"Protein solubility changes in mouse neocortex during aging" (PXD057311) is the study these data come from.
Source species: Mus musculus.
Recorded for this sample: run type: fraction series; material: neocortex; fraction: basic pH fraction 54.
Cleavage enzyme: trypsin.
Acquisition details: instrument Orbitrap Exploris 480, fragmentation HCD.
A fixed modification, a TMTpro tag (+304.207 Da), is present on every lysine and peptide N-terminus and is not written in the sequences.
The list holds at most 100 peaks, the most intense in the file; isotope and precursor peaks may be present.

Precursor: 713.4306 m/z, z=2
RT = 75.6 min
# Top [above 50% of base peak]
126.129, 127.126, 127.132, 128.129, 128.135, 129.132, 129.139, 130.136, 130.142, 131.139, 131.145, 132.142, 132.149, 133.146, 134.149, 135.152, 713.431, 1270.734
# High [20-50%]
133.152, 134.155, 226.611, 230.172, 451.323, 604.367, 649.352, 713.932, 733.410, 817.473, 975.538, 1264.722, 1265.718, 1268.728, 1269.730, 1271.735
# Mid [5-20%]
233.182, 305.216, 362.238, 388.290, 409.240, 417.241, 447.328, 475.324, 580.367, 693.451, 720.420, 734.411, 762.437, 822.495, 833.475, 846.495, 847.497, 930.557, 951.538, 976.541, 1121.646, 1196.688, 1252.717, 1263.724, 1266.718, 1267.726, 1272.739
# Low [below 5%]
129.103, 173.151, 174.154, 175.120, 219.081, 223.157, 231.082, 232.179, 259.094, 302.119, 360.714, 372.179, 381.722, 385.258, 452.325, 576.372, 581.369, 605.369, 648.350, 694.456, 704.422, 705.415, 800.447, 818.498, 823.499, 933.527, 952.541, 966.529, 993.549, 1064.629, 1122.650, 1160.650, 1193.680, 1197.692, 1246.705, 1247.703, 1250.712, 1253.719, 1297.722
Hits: {"GIEELEK": 0.35, "GLEEIEK": 0.30, "GLEELEK": 0.30}
Mass alone cannot separate the I and L versions.
Marked peaks for the leading candidate: 128.135 is reporter ion, 129.132 is reporter ion, 127.132 is reporter ion, 130.136 is reporter ion, 129.139 is reporter ion, 128.129 is reporter ion, 126.129 is reporter ion, 130.142 is reporter ion, 127.126 is reporter ion, 132.142 is reporter ion, 131.139 is reporter ion, 713.431 is precursor++, 135.152 is reporter ion, 133.146 is reporter ion, 131.145 is reporter ion, 132.149 is reporter ion, 134.149 is reporter ion, 134.155 is reporter ion, 713.932 is precursor++ isotope, 133.152 is reporter ion, 733.410 is b4, 451.323 is y1, 975.538 is b6, 604.367 is b3, 846.495 is b5, 580.367 is y2, 362.238 is b1, 305.216 is intact tag, 693.451 is y3, 475.324 is b2, 822.495 is y4, 951.538 is y5, 447.328 is a2, 734.411 is b4 isotope, 976.541 is b6 isotope, 847.497 is b5 isotope, 818.498 is a5, 452.325 is y1 isotope, 705.415 is a4, 952.541 is y5 isotope, 605.369 is b3 isotope, 704.422 is precursor-H2O++, 581.369 is y2 isotope, 933.527 is y5-H2O, 823.499 is y4 isotope, 694.456 is y3 isotope, 372.179 is IEE internal, 576.372 is a3, 1064.629 is y6
Apparently also in the isolation window: AASDIAM[Oxidation]TELPPTHPIR [z=3] - 175.120 is y1, 385.258 is y3, 649.352 is b4, 720.420 is y6, 762.437 is b5, 817.473 is y7, 833.475 is b6, 930.557 is y8, 1160.650 is y10